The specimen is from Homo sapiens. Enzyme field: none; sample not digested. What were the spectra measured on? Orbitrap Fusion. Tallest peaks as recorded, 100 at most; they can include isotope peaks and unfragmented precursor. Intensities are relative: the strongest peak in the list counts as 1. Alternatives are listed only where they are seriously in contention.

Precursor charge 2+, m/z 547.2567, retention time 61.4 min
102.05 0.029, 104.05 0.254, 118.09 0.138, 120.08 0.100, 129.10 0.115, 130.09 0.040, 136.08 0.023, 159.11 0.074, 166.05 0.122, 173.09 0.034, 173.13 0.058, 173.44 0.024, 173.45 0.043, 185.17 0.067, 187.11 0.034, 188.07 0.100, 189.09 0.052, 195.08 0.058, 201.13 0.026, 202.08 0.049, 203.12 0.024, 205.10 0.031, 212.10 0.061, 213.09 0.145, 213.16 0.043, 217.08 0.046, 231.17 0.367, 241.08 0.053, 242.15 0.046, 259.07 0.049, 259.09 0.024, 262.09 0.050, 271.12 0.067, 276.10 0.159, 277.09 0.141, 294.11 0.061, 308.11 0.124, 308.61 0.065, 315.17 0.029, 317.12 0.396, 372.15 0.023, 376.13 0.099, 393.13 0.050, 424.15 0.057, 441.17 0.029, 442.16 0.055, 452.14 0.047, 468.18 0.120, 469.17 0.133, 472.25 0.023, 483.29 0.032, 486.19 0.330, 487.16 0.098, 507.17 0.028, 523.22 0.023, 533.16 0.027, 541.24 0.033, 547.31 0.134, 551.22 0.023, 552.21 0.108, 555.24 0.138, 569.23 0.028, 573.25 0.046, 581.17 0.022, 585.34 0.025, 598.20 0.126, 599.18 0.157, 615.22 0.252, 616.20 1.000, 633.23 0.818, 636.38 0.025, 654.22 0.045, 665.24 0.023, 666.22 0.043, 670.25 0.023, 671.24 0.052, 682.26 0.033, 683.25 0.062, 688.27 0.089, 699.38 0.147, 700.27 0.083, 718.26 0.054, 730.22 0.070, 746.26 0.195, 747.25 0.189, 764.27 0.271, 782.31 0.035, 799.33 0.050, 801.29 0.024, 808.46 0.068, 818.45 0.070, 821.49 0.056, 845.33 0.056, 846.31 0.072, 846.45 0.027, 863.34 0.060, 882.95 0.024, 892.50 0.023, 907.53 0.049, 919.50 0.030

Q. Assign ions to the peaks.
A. {"118.09": "y_1 +V", "231.17": "y_2 +L", "372.15": "b_3 +QEN", "486.19": "b_4 +N", "633.23": "b_5 +M(+15.99)", "764.27": "b_6 +M", "863.34": "b_7 +V", "213.16": "y_2-H2O", "241.08": "b_2-NH3", "468.18": "b_4-H2O", "469.17": "b_4-NH3", "569.23": "b_5-CH4SO", "615.22": "b_5-H2O", "616.20": "b_5-NH3", "700.27": "b_6-CH4SO", "746.26": "b_6-H2O", "747.25": "b_6-NH3", "845.33": "b_7-H2O", "846.31": "b_7-NH3", "262.09": "int NM(+15.99)", "376.13": "int NNM(+15.99)", "393.13": "int NM(+15.99)M", "507.17": "int NNM(+15.99)M", "102.05": "immonium E", "104.05": "immonium M"}

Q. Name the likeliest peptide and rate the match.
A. QENNM(+15.99)MVLV, high, 99%

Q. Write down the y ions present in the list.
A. y1 and y2.

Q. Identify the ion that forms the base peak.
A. At m/z 616.20 the ion is b_5-NH3, which denotes the first 5 residues (QENNM), charge 1+ after loss of ammonia.

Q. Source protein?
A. StAR-related lipid transfer protein 7, mitochondrial (STARD7, Q9NQZ5), residues 238 to 246.

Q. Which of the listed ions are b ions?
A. b3, b4, b5, b6 and b7.